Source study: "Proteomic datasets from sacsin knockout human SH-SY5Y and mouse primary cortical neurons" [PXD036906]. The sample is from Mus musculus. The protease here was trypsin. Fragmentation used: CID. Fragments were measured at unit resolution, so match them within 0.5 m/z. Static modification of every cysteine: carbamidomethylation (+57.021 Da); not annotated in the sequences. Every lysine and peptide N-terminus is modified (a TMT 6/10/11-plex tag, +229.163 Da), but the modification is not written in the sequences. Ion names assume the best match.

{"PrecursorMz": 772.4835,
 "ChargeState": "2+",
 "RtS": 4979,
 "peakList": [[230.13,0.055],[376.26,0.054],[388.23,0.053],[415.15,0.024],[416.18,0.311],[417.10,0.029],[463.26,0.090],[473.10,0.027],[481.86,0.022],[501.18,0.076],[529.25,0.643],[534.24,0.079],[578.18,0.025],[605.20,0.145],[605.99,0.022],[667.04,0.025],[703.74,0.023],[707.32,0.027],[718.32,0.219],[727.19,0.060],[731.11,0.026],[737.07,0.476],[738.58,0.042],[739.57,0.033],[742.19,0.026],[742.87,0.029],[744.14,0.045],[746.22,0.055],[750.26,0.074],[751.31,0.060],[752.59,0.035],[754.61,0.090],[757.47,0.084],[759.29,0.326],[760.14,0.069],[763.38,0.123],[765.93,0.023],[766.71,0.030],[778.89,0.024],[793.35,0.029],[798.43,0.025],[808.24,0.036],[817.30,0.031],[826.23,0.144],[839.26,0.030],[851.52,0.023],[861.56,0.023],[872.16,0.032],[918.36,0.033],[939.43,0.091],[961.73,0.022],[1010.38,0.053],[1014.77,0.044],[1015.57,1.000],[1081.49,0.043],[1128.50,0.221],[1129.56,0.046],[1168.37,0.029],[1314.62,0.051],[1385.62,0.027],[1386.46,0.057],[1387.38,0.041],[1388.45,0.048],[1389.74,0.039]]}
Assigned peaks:
376.26	y1
388.23	a1
416.18	b1
417.10	b1 M+1
463.26	y2
501.18	a2
529.25	b2
534.24	y3
605.20	y4
718.32	y5
727.19	b4
763.38	precursor-H2O^2
808.24	b5-H2O
817.30	y6
826.23	b5
918.36	y7
939.43	b6
1010.38	b7
1015.57	y8
1081.49	b8
1128.50	y9
1129.56	y9 M+1
1168.37	b9
Interpretation: WLPTVIAASK
Probability: 99%
Monoisotopic mass: 1542.9539 Da; Protein's organism: Mus musculus; Neutral mass: 1542.952 Da; Residues whose order the peaks leave open: none